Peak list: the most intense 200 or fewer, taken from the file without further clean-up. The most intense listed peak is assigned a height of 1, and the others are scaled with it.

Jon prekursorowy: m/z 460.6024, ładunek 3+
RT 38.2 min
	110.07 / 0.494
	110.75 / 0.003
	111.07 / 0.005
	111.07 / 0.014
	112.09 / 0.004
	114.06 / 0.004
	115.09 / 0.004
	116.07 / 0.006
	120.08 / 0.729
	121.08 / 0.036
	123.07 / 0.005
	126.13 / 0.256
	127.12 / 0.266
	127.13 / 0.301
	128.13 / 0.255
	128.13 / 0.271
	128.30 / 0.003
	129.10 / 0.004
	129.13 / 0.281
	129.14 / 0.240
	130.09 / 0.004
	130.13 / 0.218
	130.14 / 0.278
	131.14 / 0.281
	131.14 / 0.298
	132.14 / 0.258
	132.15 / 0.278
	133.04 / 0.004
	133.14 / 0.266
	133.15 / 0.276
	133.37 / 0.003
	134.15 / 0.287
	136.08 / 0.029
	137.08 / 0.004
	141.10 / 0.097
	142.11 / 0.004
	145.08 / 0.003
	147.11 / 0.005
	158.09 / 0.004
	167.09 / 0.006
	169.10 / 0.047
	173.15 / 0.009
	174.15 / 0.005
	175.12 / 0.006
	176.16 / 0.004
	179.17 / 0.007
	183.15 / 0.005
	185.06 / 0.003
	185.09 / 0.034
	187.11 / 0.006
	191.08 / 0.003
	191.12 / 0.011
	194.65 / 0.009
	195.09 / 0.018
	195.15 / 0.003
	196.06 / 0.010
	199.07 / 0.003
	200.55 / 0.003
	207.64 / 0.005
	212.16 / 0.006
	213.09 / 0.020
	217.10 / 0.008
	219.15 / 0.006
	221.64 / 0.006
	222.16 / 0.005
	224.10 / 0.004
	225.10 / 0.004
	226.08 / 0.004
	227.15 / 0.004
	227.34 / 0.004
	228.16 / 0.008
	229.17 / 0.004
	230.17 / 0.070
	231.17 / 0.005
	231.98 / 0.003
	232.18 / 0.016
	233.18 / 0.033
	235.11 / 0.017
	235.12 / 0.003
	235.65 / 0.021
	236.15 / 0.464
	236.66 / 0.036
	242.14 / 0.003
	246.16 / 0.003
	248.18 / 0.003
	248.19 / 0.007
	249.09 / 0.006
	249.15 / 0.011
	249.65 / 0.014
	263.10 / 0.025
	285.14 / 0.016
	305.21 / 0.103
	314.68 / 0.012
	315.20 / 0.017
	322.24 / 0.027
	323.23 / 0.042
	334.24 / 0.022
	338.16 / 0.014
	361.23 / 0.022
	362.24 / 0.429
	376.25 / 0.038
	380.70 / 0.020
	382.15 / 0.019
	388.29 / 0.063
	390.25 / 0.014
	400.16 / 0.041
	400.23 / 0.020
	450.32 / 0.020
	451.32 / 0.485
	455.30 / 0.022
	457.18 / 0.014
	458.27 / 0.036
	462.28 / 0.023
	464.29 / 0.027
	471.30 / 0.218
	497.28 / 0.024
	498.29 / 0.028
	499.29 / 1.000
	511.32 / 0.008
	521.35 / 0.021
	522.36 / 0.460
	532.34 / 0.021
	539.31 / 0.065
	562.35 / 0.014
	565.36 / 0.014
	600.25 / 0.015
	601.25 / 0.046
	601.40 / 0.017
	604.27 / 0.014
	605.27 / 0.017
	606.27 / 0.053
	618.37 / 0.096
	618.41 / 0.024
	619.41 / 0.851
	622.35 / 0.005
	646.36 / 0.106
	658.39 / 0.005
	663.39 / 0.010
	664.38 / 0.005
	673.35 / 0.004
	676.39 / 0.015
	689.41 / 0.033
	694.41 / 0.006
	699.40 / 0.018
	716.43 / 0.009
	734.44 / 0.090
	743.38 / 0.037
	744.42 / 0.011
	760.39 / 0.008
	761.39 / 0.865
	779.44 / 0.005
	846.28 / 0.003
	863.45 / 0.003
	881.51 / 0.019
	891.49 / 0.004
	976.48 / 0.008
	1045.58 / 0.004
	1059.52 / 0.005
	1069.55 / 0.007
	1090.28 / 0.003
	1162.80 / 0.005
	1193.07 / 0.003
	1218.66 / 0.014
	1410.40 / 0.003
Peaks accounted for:
  451.32 y1 +K[TMTpro]
  522.36 y2 +A
  619.41 y3 +P
  734.44 y4 +D
  881.51 y5 +F
  362.24 b1 +[TMTpro]-G
  499.29 b2 +H
  646.36 b3 +F
  761.39 b4 +D
  601.40 y3-H2O
  716.43 y4-H2O
  314.68 b3-H2O^2
  743.38 b4-H2O
  334.24 a1
  471.30 a2
  618.37 a3
  141.10 int PA-CO
  169.10 int PA
  185.09 int DP-CO
  213.09 int DP
  235.11 int FD-CO
  263.10 int FD
  285.14 int HF
  400.16 int HFD
  110.07 immonium H
  120.08 immonium F
  305.21 whole tag
  126.13 tag reporter
  127.12 tag reporter
  127.13 tag reporter
  128.13 tag reporter
  128.13 tag reporter
  129.13 tag reporter
  129.14 tag reporter
  130.13 tag reporter
  130.14 tag reporter
  131.14 tag reporter
  131.14 tag reporter
  132.14 tag reporter
  132.15 tag reporter
  133.14 tag reporter
  133.15 tag reporter
  134.15 tag reporter
  111.07 immonium H isotope
  121.08 immonium F isotope
  142.11 int PA-CO isotope
Proposed sequence: [TMTpro]-GHFDPAK[TMTpro]
P(correct): 99%
Lower-ranked matches: none close
Modified residues: a TMTpro tag on the N-terminus and a TMTpro tag on K7 | Monoisotopic mass: 1378.7854 Da | Precursor mass error: -0.0 ppm | Explained intensity: 85% | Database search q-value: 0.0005 | Species: Rattus norvegicus | Order not shown by the fragments: none

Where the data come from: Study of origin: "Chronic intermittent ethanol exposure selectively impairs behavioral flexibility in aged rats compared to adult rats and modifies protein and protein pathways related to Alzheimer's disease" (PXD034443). The sample analysed here came from Rattus norvegicus. Proteins were proteolysed with trypsin. The instrument was Q Exactive HF.